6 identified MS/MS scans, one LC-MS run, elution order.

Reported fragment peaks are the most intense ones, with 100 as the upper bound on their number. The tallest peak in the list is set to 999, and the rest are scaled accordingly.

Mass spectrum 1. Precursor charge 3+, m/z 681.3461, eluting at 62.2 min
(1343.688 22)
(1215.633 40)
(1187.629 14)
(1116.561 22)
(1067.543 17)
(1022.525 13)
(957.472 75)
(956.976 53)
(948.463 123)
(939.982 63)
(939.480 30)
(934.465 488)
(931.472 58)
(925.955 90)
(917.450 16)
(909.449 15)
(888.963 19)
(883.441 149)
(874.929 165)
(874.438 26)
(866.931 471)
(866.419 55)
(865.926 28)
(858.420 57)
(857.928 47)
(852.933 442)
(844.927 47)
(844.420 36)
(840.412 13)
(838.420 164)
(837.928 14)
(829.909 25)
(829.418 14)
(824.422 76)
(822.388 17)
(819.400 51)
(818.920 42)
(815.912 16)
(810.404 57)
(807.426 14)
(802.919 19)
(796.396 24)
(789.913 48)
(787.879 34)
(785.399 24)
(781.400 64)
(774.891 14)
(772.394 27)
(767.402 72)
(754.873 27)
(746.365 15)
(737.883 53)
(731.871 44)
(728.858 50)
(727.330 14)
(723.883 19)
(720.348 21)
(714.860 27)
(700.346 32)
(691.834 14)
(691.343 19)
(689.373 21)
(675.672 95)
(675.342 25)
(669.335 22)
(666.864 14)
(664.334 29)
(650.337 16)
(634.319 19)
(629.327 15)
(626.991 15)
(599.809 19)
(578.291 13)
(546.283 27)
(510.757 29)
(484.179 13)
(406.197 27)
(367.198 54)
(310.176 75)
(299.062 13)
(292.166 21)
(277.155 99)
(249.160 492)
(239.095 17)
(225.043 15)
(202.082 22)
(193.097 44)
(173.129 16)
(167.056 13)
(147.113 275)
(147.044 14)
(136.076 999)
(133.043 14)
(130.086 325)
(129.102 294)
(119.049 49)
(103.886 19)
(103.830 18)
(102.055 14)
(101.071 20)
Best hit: YIEAC[Carbamidomethyl]ARRIVQNSNGYK, 0.99
Share of listed intensity explained: 65%
Source protein: UDP-glucose 6-dehydrogenase (Ugdh, O70475)
Protein's organism: Mus musculus
Neutral mass: 2041.016 Da
Assigned peaks:
- 136.076: Y immonium
- 249.160: a2
- 866.931: b15++
- 130.086: y1-NH3
- 129.102: y1-H2O
- 147.113: y1
- 874.929: y15-NH3++
- 838.420: b14++
- 883.441: y15++
- 948.463: b16++
- 277.155: b2
- 675.672: prec-NH3+++
- 310.176: y2
- 781.400: b13++
- 939.982: y16++
- 931.472: y16-NH3++
- 858.420: b15-NH3++
- 810.404: y14-NH3++
- 367.198: y3
- 737.883: b12++
- 857.928: b15-H2O++
- 818.920: y14++
- 1215.633: b10-NH3
- 510.757: b8++
- 546.283: y14+++
- 406.197: b3
- 772.394: b13-H2O++
- 874.438: y15-H2O++
- 829.909: b14-NH3++
- 675.342: prec-H2O+++
- 1116.561: b9-NH3
- 202.082: internal-NS
- 1343.688: b11-NH3
- 292.166: y2-H2O
- 101.071: Q immonium
- 909.449: y8
- 626.991: y16+++
- 133.043: C(cam) immonium
- 829.418: b14-H2O++
- 774.891: y13-NH3++
- 102.055: E immonium
- 1022.525: y9

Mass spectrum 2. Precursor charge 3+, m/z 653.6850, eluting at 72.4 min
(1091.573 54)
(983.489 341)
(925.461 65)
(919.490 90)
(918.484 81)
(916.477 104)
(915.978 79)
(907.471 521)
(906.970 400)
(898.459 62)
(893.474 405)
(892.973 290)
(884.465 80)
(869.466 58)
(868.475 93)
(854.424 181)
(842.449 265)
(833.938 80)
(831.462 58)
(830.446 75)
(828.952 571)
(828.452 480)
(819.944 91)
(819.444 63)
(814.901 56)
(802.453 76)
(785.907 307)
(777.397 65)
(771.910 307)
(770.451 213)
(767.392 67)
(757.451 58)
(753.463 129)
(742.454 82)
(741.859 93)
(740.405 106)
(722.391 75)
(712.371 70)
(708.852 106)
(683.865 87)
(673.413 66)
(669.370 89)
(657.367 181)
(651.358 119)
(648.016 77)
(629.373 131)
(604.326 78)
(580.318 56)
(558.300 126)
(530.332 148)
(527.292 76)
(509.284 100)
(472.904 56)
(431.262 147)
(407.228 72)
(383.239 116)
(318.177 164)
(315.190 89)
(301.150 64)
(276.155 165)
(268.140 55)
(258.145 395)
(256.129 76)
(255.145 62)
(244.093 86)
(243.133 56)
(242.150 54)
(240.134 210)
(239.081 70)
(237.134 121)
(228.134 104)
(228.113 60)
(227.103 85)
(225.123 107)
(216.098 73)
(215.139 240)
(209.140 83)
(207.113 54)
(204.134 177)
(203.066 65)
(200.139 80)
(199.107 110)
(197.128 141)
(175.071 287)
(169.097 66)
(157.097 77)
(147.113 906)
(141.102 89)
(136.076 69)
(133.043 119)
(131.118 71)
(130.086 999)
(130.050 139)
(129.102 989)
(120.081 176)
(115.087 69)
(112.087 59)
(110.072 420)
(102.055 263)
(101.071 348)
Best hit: ELQRAAAQDQVRGFLEK, 0.99
Share of listed intensity explained: 47%
Source protein: Nitric oxide synthase-interacting protein (Nosip, Q9D6T0)
Protein's organism: Mus musculus
Neutral mass: 1958.033 Da
Assigned peaks:
- 130.086: y1-NH3
- 129.102: y1-H2O
- 147.113: y1
- 907.471: b16++ isotope
- 906.970: b16++
- 258.145: y2-H2O
- 101.071: Q immonium
- 983.489: b9
- 785.907: b14++
- 842.449: b15++
- 102.055: a1
- 215.139: a2
- 120.081: F immonium
- 276.155: y2
- 651.358: b6-H2O
- 225.123: b2-H2O
- 740.405: b7
- 509.284: b4-H2O
- 669.370: b6
- 683.865: b12++
- 833.938: b15-NH3++
- 527.292: b4
- 722.391: b7-H2O
- 712.371: b13++
- 777.397: b14-NH3++
- 255.145: b4-H2O++
- 898.459: b16-NH3++
- 112.087: R-NH3 immonium
- 580.318: b5-H2O
- 243.133: b2
- 1091.573: y9

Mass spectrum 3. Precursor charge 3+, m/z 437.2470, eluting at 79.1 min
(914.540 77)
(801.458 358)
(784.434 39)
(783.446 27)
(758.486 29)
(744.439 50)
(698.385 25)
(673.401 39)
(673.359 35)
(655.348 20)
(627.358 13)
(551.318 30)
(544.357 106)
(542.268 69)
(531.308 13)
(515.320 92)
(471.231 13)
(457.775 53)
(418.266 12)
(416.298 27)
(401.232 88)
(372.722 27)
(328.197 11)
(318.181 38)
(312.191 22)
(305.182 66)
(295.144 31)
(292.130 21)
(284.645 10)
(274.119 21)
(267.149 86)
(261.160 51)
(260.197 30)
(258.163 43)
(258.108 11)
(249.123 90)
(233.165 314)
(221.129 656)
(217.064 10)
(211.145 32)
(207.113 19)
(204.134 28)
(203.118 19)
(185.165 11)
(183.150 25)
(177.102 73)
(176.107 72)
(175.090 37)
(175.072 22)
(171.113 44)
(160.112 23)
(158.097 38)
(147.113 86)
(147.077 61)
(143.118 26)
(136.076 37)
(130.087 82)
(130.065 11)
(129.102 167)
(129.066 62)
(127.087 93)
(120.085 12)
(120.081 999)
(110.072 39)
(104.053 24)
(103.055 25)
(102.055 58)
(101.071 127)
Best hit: TFFLGAEQRLK, 0.99
Share of listed intensity explained: 76%
Source protein: Polypeptide N-acetylgalactosaminyltransferase 10 (Galnt10, Q6P9S7)
Protein's organism: Mus musculus
Neutral mass: 1308.719 Da
Assigned peaks:
- 120.081: F immonium
- 221.129: a2
- 801.458: y7
- 233.165: internal-FL-CO
- 129.102: y1-H2O
- 101.071: Q immonium
- 544.357: y4
- 249.123: b2
- 401.232: y7++
- 147.113: y1
- 267.149: internal-FF-CO
- 130.087: y1-NH3
- 914.540: y8
- 129.066: internal-GA
- 102.055: E immonium
- 457.775: y8++
- 261.160: internal-FL
- 744.439: y6
- 171.113: internal-LG
- 673.401: y5
- 784.434: y7-NH3
- 318.181: internal-FLG
- 295.144: internal-FF
- 260.197: y2
- 416.298: y3
- 372.722: y6++
- 783.446: y7-H2O
- 143.118: internal-LG-CO
- 531.308: y9++
- 258.108: internal-EQ
- 328.197: y5-H2O++

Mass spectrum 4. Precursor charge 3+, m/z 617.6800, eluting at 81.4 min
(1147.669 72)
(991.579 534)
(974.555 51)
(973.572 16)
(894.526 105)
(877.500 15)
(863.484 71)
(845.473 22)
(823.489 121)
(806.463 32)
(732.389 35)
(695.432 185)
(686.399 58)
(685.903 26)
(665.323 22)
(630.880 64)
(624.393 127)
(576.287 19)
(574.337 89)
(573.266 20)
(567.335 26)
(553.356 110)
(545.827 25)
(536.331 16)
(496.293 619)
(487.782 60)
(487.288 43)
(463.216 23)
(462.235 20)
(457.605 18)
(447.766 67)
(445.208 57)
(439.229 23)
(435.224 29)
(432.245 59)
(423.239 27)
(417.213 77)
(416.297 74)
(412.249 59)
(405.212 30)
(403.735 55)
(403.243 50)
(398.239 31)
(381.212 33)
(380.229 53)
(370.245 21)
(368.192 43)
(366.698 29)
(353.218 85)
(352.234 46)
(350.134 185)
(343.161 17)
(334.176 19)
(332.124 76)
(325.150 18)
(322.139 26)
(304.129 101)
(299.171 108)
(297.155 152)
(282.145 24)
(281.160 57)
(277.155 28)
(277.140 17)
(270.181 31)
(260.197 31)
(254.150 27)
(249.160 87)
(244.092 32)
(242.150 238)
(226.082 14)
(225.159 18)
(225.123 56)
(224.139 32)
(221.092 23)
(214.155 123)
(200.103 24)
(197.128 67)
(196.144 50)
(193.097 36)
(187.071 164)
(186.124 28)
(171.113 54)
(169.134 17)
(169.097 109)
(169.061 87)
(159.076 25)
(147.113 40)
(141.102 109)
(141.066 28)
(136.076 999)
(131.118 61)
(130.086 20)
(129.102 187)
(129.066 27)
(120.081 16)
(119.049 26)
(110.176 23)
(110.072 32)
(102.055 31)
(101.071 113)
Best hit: EGYLQIGVPAQAAHRLK, 0.99
Share of listed intensity explained: 81%
Source protein: Liver carboxylesterase 1 (Ces1, Q8VCC2)
Protein's organism: Mus musculus
Neutral mass: 1850.018 Da
Assigned peaks:
- 136.076: Y immonium
- 496.293: y9++
- 991.579: y9
- 242.150: internal-LQ
- 129.102: y1-H2O
- 350.134: b3
- 695.432: y6
- 187.071: b2
- 297.155: internal-PAQ
- 624.393: y5
- 214.155: internal-LQ-CO
- 823.489: y7
- 101.071: Q immonium
- 553.356: y4
- 169.097: internal-PA
- 141.102: internal-PA-CO
- 299.171: internal-QIG
- 894.526: y8
- 574.337: y11++
- 249.160: internal-YL-CO
- 169.061: b2-H2O
- 332.124: b3-H2O
- 416.297: y3
- 1147.669: y11
- 447.766: y8++
- 197.128: internal-VP
- 630.880: y12++
- 487.782: y9-NH3++
- 412.249: y7++
- 686.399: y13-NH3++
- 445.208: b4-H2O
- 403.735: y7-NH3++
- 171.113: internal-IG
- 974.555: y9-NH3
- 368.192: internal-PAQA
- 147.113: y1
- 193.097: internal-GY-CO
- 110.072: H immonium
- 806.463: y7-NH3
- 102.055: a1
- 398.239: internal-QIGV
- 260.197: y2
- 270.181: internal-IGV
- 405.212: internal-YLQ
- 435.224: a4
- 277.155: internal-YL
- 254.150: internal-GVP
- 322.139: a3
- 545.827: y10++
- 159.076: a2
- 200.103: internal-AQ
- 221.092: internal-GY
- 463.216: b4
- 439.229: internal-PAQAA
- 130.086: y1-NH3
- 573.266: b5-H2O
- 462.235: internal-GYLQ
- 576.287: internal-PAQAAH
- 334.176: internal-GYL
- 169.134: internal-VP-CO
- 536.331: y4-NH3
- 877.500: y8-NH3

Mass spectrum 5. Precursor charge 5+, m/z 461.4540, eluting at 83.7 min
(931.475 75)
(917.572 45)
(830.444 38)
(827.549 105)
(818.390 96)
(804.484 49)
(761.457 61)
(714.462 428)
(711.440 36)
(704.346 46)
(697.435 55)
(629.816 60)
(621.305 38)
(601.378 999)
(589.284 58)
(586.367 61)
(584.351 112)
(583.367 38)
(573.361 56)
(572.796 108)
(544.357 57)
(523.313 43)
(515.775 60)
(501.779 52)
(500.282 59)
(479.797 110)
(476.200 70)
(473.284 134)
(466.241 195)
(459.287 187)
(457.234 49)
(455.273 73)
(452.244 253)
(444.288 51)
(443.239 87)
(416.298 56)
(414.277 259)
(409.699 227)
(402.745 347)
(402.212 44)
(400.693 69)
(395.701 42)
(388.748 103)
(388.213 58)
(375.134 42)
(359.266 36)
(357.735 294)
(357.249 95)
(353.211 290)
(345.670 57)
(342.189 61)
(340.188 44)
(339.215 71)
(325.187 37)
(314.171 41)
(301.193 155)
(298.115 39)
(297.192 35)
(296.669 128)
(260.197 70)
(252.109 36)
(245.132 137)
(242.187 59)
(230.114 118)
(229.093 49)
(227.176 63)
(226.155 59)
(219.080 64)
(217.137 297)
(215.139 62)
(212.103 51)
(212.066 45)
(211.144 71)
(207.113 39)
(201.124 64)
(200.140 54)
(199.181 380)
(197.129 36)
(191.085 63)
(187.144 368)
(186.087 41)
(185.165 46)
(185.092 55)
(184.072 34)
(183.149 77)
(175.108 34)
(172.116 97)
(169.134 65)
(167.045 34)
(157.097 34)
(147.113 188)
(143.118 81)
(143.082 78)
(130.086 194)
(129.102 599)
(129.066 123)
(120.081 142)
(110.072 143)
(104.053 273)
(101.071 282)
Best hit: GATLSHHNIVNNSMLIGQRLK, 0.99
Share of listed intensity explained: 68%
Source protein: Medium-chain acyl-CoA ligase ACSF2, mitochondrial (Acsf2, Q8VCW8)
Protein's organism: Mus musculus
Neutral mass: 2302.234 Da
Assigned peaks:
- 601.378: y5
- 129.102: y1-H2O
- 714.462: y6
- 199.181: internal-LI-CO
- 187.144: internal-TL-CO
- 217.137: internal-ML-CO
- 357.735: y6++
- 101.071: a2
- 104.053: M immonium
- 414.277: y7++
- 409.699: b8++
- 466.241: b9++
- 130.086: y1-NH3
- 147.113: y1
- 301.193: y5++
- 110.072: H immonium
- 245.132: internal-ML
- 129.066: b2
- 230.114: b3
- 584.351: y5-NH3
- 479.797: y8++
- 572.796: b11++
- 827.549: y7
- 818.390: b8
- 931.475: b9
- 455.273: internal-IGQR
- 260.197: y2
- 476.200: internal-SHHN
- 400.693: b8-H2O++
- 201.124: internal-LS
- 219.080: internal-SM
- 191.085: internal-SM-CO
- 227.176: internal-LI
- 215.139: internal-TL
- 342.189: internal-GQR
- 515.775: b10++
- 629.816: b12++
- 242.187: y2-H2O
- 544.357: y4
- 416.298: y3
- 697.435: y6-NH3
- 200.140: y3-NH3++
- 212.103: b3-H2O
- 229.093: internal-NN
- 457.234: b9-H2O++
- 704.346: b7
- 523.313: y9++
- 186.087: internal-GQ
- 621.305: b12-NH3++
- 325.187: b4-H2O
- 252.109: internal-HN
- 197.129: internal-TL-H2O

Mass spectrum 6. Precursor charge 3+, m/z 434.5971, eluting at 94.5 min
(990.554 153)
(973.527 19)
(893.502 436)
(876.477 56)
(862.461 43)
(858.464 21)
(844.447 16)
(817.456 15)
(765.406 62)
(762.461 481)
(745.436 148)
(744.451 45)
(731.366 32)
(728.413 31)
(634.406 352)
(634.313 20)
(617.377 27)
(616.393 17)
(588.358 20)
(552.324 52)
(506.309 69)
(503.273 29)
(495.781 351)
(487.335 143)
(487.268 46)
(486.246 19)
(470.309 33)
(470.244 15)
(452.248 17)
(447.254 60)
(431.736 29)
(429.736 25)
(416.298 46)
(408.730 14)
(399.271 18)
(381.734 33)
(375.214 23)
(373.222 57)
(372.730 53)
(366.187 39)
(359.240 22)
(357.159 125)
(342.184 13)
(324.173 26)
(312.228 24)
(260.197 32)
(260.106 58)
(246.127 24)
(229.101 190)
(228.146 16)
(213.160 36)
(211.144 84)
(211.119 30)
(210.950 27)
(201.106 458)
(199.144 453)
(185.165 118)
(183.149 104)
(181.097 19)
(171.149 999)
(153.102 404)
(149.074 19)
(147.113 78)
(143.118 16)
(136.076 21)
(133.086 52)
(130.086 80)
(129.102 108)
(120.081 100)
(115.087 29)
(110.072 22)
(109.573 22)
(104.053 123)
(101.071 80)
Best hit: VVLPMQFARLK, 0.99
Share of listed intensity explained: 82%
Source protein: Trafficking protein particle complex subunit 10 (Trappc10, Q3TLI0)
Protein's organism: Mus musculus
Neutral mass: 1300.769 Da
Assigned peaks:
- 171.149: a2
- 762.461: y6
- 201.106: internal-PM-CO
- 199.144: b2
- 893.502: y7
- 634.406: y5
- 495.781: y8++
- 229.101: internal-PM
- 990.554: y8
- 745.436: y6-NH3
- 487.335: y4
- 357.159: internal-PMQ
- 104.053: M immonium
- 185.165: internal-VL-CO
- 129.102: y1-H2O
- 183.149: internal-LP-CO
- 120.081: F immonium
- 211.144: internal-LP
- 101.071: Q immonium
- 130.086: y1-NH3
- 147.113: y1
- 447.254: y7++
- 260.106: internal-MQ
- 373.222: y6-NH3++
- 876.477: y7-NH3
- 552.324: y9++
- 416.298: y3
- 487.268: y8-NH3++
- 213.160: internal-VL
- 381.734: y6++
- 470.309: y4-NH3
- 260.197: y2
- 731.366: internal-PMQFAR
- 503.273: internal-QFAR
- 617.377: y5-NH3
- 312.228: b3
- 375.214: internal-FAR
- 973.527: y8-NH3
- 399.271: y3-NH3
- 228.146: internal-AR
- 470.244: internal-LPMQ
- 342.184: internal-LPM

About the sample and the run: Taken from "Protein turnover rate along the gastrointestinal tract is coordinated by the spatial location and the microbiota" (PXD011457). Organism(s): Mus musculus. Conditions of this sample: fraction: SAX fraction pH 11. Proteolytic enzyme: trypsin. Which fragmentation method? HCD.